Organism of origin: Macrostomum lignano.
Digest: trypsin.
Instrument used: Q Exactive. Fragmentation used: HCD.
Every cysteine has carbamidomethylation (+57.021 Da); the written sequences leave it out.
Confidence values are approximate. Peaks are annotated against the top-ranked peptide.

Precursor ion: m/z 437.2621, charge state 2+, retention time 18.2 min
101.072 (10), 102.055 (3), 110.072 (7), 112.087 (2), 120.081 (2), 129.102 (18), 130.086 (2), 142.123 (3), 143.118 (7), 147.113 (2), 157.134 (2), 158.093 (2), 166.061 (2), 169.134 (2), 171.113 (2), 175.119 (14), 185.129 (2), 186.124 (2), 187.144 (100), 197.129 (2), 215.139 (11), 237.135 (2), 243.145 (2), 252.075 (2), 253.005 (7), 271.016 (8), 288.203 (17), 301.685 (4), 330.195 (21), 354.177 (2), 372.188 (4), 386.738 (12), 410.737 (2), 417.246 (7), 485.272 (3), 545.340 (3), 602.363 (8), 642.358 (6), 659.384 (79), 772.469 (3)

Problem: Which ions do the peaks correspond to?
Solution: y1+ +R (175.119); y2+ +I (288.203); y3+ +E (417.246); y4+ +K (545.340); y5+ +G (602.363); y5++ (301.685); y6+ +G (659.384); y6++ (330.195); y7+ +L (772.469); y7++ (386.738); b2+ +TL (215.139); y1-NH3+ (158.093); y6-NH3+ (642.358); b2-H2O+ (197.129); a2+ (187.144); internal LG-CO (143.118); internal LG (171.113); internal GK (186.124); internal GGK (243.145); internal GGKE (372.188); immonium E (102.055); immonium R-NH3 (112.087)

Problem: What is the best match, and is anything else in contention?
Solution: TLGGKEIR
How sure: 0.99

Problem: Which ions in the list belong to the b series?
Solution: b2.

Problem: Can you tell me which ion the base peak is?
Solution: The identity of the m/z 187.144 peak is a2+: the first 2 residues (TL), charge 1+, minus CO.

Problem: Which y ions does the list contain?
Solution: y1, y2, y3, y4, y5, y6 and y7.

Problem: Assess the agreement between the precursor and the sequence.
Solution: +1.9 ppm, based on a calculated m/z of 437.2613.